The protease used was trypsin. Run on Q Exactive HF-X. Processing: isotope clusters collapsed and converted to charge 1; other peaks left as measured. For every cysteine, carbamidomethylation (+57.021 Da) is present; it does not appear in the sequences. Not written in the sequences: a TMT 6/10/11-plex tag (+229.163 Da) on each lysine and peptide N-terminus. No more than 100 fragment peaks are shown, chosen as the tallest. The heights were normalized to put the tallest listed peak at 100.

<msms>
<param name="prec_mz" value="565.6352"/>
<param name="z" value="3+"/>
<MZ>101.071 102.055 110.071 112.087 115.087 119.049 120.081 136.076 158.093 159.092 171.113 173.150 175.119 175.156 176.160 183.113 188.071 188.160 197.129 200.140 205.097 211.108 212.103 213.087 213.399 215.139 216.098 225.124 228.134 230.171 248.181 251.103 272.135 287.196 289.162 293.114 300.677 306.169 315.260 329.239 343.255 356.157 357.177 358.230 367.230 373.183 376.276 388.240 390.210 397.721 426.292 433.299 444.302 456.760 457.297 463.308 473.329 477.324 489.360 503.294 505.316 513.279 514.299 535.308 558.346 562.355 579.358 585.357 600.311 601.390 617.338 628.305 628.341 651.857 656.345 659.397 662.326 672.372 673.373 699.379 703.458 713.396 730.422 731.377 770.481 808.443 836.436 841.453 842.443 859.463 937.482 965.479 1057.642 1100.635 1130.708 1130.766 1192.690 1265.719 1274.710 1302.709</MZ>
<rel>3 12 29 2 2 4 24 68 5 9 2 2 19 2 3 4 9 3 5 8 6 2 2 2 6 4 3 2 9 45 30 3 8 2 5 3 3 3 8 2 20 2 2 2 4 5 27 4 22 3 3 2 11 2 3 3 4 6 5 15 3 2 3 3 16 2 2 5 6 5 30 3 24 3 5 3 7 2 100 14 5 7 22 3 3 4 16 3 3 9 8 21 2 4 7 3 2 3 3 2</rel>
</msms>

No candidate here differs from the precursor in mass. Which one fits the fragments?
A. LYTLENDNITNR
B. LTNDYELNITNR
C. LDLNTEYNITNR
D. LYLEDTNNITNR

B (LTNDYELNITNR).

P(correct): 99%
Ion assignments: 102.055 [immonium E], 112.087 [immonium R-NH3], 136.076 [immonium Y], 158.093 [y1-NH3+], 175.119 [y1+], 197.129 [int. IT-H2O], 200.140 [int. LN-CO], 215.139 [int. IT], 216.098 [int. TN], 228.134 [int. LN], 230.171 [cleaved tag], 272.135 [y2-NH3+], 289.162 [y2+], 293.114 [int. YE], 315.260 [a1+], 343.255 [b1+], 357.177 [int. ELN], 373.183 [y3-NH3+], 390.210 [y3+], 426.292 [b2-H2O+], 444.302 [b2+], 503.294 [y4+], 558.346 [b3+], 600.311 [y5-NH3+], 617.338 [y5+], 656.345 [b4-NH3+], 673.373 [b4+], 713.396 [y6-NH3+], 730.422 [y6+], 808.443 [a5+], 836.436 [b5+], 841.453 [y7-H2O+], 842.443 [y7-NH3+], 859.463 [y7+], 937.482 [a6+], 965.479 [b6+]